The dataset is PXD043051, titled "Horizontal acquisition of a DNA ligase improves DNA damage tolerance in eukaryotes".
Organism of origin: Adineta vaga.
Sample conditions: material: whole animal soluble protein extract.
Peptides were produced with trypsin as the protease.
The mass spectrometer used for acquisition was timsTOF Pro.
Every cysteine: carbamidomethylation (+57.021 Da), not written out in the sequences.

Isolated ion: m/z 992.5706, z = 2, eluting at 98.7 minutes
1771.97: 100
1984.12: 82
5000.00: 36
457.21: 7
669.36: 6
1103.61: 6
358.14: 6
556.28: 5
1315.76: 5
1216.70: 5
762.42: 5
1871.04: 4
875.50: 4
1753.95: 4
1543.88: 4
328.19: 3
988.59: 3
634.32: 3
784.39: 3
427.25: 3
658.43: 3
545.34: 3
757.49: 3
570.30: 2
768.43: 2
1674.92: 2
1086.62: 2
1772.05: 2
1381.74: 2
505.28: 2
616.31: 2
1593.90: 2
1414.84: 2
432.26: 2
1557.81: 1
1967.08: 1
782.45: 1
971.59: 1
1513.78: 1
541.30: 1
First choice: LVPMEVVLDLLKENMIK
Probability: 99%
Theoretical neutral mass: 1983.1148 Da
Precursor mass error: +5.9 ppm
Share of listed intensity explained: 81%
Order not shown by the fragments: M15-K17
Interpreted peaks:
y15	1771.97
parent	1984.12
internal-VPME	457.21
b6	669.36
y9	1103.61
internal-PME	358.14
internal-PMEVV	556.28
y11	1315.76
y10	1216.70
y6	762.42
y16	1871.04
y7	875.50
y15-H2O	1753.95
y13	1543.88
internal-EVV	328.19
y8	988.59
y5	634.32
internal-VVLD	427.25
b5	570.30
b7	768.43
y14	1674.92
y4	505.28
y5-H2O	616.31
b14	1593.90
y12	1414.84